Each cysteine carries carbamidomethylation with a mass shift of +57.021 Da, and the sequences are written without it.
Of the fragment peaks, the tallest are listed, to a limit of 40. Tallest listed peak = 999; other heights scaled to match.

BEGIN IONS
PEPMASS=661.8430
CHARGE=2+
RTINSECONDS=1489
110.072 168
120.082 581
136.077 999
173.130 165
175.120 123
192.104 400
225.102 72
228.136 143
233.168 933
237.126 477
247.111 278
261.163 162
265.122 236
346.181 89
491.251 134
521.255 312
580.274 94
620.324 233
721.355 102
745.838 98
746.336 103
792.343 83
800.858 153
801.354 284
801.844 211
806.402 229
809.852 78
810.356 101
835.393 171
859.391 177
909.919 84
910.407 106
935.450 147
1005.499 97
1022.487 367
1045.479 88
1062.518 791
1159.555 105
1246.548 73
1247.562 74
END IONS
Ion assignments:
mz,ion
491.251,y4
835.393,y7 +NTE
1005.499,y9 +GL
1062.518,y10 +G
261.163,b2 +FI
233.168,a2
228.136,int(IGG)
120.082,F immonium
Matches:
1) FIGGLNTETNEK (confidence 0.85)
Modifications: none
Formula: C57H91N15O21
Calculated mass: 1321.6514 Da
Error: +15.1 ppm
Matched intensity: 32%
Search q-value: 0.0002
Precursor neutral mass: 1321.671 Da
Peptide ends: one end was not made by the enzyme

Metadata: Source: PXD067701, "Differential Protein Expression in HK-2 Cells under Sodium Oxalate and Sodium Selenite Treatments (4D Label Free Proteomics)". The origin of the sample is Homo sapiens. Conditions of this sample: strain: HK-2; material: cells; treatment: sodium oxalate. Digested with trypsin. Mass spectrometer Q Exactive, fragmentation HCD.